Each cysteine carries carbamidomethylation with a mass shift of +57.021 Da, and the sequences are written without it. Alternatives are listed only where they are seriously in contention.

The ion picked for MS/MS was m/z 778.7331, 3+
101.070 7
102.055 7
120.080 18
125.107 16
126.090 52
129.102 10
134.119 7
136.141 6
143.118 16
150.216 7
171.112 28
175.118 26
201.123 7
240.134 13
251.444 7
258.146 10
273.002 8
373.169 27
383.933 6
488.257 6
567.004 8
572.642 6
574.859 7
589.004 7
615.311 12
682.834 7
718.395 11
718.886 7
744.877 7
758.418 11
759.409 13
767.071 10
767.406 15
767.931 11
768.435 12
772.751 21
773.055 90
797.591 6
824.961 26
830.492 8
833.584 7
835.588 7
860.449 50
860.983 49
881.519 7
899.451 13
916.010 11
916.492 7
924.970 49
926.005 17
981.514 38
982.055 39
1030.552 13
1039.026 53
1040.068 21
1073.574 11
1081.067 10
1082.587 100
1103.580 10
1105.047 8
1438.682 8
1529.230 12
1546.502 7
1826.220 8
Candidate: [Acetyl]-KSDLEANVEALVEESSFLRR
Posterior probability: 0.90
Other contenders: none close
Intensity explained: 38%
Residues the ladder does not order: A6-R19
Ions assigned:
101.070 7 unassigned
102.055 7 imm(E)
120.080 18 imm(F)
125.107 16 unassigned
126.090 52 unassigned
129.102 10 unassigned
134.119 7 unassigned
136.141 6 unassigned
143.118 16 a1
150.216 7 unassigned
171.112 28 b1
175.118 26 y1
201.123 7 unassigned
240.134 13 b2-H2O
251.444 7 unassigned
258.146 10 b2
273.002 8 unassigned
373.169 27 b3
383.933 6 unassigned
488.257 6 unassigned
567.004 8 unassigned
572.642 6 unassigned
574.859 7 unassigned
589.004 7 unassigned
615.311 12 unassigned
682.834 7 unassigned
718.395 11 unassigned
718.886 7 unassigned
744.877 7 unassigned
758.418 11 unassigned
759.409 13 unassigned
767.071 10 unassigned
767.406 15 unassigned
767.931 11 unassigned
768.435 12 unassigned
772.751 21 unassigned
773.055 90 precursor-NH3^3
797.591 6 unassigned
824.961 26 unassigned
830.492 8 unassigned
833.584 7 unassigned
835.588 7 unassigned
860.449 50 y15^2
860.983 49 unassigned
881.519 7 unassigned
899.451 13 unassigned
916.010 11 unassigned
916.492 7 unassigned
924.970 49 y16^2
926.005 17 unassigned
981.514 38 y17^2
982.055 39 unassigned
1030.552 13 unassigned
1039.026 53 y18^2
1040.068 21 unassigned
1073.574 11 unassigned
1081.067 10 unassigned
1082.587 100 unassigned
1103.580 10 unassigned
1105.047 8 unassigned
1438.682 8 unassigned
1529.230 12 unassigned
1546.502 7 unassigned
1826.220 8 unassigned

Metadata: The sample under study is from Homo sapiens. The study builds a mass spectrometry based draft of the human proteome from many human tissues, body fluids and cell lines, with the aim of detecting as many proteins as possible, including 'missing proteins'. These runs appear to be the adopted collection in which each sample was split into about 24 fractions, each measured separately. The protease used was trypsin. Method used for fragmentation: HCD.